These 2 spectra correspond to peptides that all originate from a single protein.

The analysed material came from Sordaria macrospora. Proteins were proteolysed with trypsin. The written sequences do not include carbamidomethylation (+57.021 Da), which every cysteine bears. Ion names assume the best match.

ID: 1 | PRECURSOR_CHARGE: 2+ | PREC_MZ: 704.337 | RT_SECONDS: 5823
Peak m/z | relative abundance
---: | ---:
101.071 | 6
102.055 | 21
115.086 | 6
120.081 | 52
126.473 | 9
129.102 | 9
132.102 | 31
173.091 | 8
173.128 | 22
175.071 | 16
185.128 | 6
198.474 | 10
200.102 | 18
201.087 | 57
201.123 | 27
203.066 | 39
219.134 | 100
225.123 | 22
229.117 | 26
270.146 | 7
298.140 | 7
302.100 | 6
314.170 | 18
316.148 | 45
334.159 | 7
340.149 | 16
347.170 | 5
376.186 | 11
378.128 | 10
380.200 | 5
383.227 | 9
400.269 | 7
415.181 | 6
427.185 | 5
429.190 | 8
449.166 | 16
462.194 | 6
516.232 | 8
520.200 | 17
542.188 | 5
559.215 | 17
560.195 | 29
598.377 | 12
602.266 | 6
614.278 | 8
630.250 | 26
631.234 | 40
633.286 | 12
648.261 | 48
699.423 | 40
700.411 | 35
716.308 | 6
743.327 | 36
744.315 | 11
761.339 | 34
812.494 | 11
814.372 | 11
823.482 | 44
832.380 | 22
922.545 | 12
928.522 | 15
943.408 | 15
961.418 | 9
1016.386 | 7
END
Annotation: 219.13 -> y2, 201.09 -> internal AE, 120.08 -> imm. F, 648.26 -> b6, 316.15 -> y3-H2O, 631.23 -> b6-NH3, 203.07 -> internal DS, 743.33 -> b7-H2O, 761.34 -> b7, 132.10 -> y1, 560.20 -> b5-NH3, 201.12 -> y2-H2O, 229.12 -> internal LD, 630.25 -> b6-H2O, 832.38 -> b8, 102.06 -> imm. E, 314.17 -> internal IAE, 200.10 -> b2, 559.22 -> b5-H2O, 449.17 -> internal AFDD, 175.07 -> internal DS-CO, 943.41 -> b9-H2O, 744.32 -> b7-NH3, 814.37 -> b8-H2O, 378.13 -> internal FDD, 961.42 -> b9, 173.09 -> internal AE-CO, 334.16 -> y3, 302.10 -> internal DDA, 462.19 -> b4, 415.18 -> internal DDAI, 185.13 -> internal AI, 101.07 -> a1, 347.17 -> b3
Peptide: QAFDDAIAELDSL [almost certain, 99%]

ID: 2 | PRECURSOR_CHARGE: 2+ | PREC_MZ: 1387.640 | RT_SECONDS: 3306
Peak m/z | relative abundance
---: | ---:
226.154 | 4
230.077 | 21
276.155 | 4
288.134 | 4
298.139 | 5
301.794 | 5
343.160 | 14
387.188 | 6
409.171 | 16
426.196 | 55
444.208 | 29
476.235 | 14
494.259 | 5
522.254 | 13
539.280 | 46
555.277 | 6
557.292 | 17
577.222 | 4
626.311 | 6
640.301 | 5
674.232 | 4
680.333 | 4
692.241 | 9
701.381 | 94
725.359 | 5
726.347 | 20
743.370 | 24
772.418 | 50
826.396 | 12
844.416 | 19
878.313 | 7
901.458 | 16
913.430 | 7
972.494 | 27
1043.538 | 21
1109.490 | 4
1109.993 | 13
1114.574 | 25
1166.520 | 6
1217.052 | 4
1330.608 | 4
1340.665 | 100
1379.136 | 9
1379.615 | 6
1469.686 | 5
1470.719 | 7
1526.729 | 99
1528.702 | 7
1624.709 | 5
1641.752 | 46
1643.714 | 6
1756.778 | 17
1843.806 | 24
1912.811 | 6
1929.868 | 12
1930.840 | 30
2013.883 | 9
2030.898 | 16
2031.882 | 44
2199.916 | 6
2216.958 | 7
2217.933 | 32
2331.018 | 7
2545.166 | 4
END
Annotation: 1340.67 -> y13, 1526.73 -> y15, 701.38 -> y6, 426.20 -> b4-H2O, 772.42 -> y7, 1641.75 -> y16, 539.28 -> b5-H2O, 2031.88 -> y20, 1930.84 -> y19, 444.21 -> b4, 972.49 -> y9, 1114.57 -> y11, 1843.81 -> y18, 743.37 -> b6, 1043.54 -> y10, 230.08 -> b2, 726.35 -> b6-NH3, 844.42 -> b7, 557.29 -> b5, 1756.78 -> y17, 901.46 -> y8, 343.16 -> b3, 476.24 -> y4, 826.40 -> b7-H2O, 2013.88 -> y20-H2O, 913.43 -> b8-H2O, 387.19 -> y3-H2O, 555.28 -> internal PKAEE, 1912.81 -> y19-H2O, 725.36 -> b6-H2O, 1624.71 -> y16-NH3, 298.14 -> internal PEA, 226.15 -> internal PK, 2545.17 -> y24, 276.16 -> y2, 1109.49 -> y21++, 288.13 -> internal WT
Peptide: DNLTLWTSSDN[Deamidated]GEPEAAAEAPKAEEK [almost certain, 99%]

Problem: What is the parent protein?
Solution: 14-3-3 domain-containing protein (SMACR_04577, A0A8S9A2I6).

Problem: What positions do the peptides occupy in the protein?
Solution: QAFDDAIAELDSL (177-189), DNLTLWTSSDNGEPEAAAEAPKAEEK (206-231).

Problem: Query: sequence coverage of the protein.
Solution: Residue count: 39 covered of 247 total (16%).